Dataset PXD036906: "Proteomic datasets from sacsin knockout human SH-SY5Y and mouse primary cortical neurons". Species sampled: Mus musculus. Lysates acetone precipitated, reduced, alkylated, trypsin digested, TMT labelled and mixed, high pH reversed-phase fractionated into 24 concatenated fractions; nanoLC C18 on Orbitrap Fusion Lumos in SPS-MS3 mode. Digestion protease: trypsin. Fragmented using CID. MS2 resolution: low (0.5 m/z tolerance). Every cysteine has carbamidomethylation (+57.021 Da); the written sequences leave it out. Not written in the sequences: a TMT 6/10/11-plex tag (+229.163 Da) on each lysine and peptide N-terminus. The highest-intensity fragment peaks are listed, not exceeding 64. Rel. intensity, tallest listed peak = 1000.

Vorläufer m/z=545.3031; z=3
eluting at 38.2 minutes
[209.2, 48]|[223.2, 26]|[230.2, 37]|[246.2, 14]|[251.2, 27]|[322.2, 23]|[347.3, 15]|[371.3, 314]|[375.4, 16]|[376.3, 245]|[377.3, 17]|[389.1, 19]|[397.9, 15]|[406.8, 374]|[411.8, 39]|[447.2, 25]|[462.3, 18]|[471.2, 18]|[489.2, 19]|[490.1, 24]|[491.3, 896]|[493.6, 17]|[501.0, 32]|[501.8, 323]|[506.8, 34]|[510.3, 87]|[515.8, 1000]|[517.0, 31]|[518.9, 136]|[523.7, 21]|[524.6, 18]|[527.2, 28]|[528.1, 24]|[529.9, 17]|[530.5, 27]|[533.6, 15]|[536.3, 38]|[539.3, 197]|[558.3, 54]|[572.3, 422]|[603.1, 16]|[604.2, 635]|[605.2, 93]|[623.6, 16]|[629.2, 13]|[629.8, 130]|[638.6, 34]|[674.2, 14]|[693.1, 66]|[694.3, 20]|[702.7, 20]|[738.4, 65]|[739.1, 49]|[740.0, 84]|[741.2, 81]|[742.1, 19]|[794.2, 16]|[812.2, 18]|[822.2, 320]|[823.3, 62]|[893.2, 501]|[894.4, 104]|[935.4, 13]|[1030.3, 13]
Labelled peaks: y1 +K 376.3 | y2 +D 491.3 | y3 +I 604.2 | y4^2+ +H 371.3 | y5^2+ +A 406.8 | b5 693.1 | b6 +E 822.2 | b6^2+ 411.8 | b7 +A 893.2 | b7^2+ 447.2 | b8^2+ +H 515.8 | b9^2+ +I 572.3 | b10^2+ +D 629.8 | b8-H2O^2+ 506.8 | prec-H2O^3+ 539.3 | y1 13C 377.3 | y3 13C 605.2 | b6 13C 823.3 | b7 13C 894.4
Best match: GTTGFEAHIDK, very strong, 99%
Formula: C67[13C]8H118N16[15N]2O22 | Calculated monoisotopic mass: 1632.8877 Da | Precursor mass error: -0.1 ppm | Matched intensity: 77% | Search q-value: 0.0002 | Taxon: Mus musculus | Neutral mass: 1632.887 Da | Stretches of unproven order: G1-F5